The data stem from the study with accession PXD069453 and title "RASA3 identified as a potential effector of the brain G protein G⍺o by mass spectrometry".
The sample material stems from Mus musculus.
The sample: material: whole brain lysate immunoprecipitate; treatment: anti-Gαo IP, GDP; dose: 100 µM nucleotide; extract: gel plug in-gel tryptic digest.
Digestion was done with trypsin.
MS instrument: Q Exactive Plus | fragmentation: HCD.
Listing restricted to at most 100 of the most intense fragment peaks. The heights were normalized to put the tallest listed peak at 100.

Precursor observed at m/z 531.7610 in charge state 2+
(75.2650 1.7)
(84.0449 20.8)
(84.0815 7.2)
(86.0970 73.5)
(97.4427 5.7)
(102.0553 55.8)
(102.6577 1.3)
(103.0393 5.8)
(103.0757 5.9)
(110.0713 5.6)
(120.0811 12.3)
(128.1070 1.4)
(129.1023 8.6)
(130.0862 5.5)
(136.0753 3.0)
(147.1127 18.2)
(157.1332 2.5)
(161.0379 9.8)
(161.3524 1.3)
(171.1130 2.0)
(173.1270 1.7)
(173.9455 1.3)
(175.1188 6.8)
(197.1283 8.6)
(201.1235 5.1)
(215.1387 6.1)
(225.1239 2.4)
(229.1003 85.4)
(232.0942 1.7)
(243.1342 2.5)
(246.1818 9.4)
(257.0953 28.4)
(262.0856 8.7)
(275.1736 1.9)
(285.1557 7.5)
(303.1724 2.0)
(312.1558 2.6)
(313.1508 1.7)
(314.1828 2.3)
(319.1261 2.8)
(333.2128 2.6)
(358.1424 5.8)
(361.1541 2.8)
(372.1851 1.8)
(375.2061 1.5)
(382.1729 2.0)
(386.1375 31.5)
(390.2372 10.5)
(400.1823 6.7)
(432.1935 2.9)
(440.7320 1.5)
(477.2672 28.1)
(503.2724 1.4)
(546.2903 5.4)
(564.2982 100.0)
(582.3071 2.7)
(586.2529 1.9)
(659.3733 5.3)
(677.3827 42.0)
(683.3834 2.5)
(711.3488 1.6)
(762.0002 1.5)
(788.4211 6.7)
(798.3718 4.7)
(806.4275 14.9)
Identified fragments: 84.0449 -> immonium E-H2O | 84.0815 -> immonium K-NH3 | 86.0970 -> immonium L/I | 102.0553 -> immonium E | 129.1023 -> y_1-H2O | 130.0862 -> y_1-NH3 | 147.1127 -> y_1 | 173.1270 -> internal-LS-CO | 201.1235 -> internal-LS | 215.1387 -> internal-IE-CO | 225.1239 -> internal-IE-H2O | 229.1003 -> a_2 | 232.0942 -> internal-SSG | 243.1342 -> internal-IE | 246.1818 -> y_2 | 257.0953 -> b_2 | 319.1261 -> internal-SSGS | 333.2128 -> y_3 | 358.1424 -> a_3 | 386.1375 -> b_3 | 390.2372 -> y_4 | 477.2672 -> y_5 | 546.2903 -> y_6-H2O | 564.2982 -> y_6 | 586.2529 -> b_5 | 659.3733 -> y_7-H2O | 677.3827 -> y_7 | 788.4211 -> y_8-H2O | 806.4275 -> y_8
Best hit: C(pyrocam)IELSSGSVK - 75%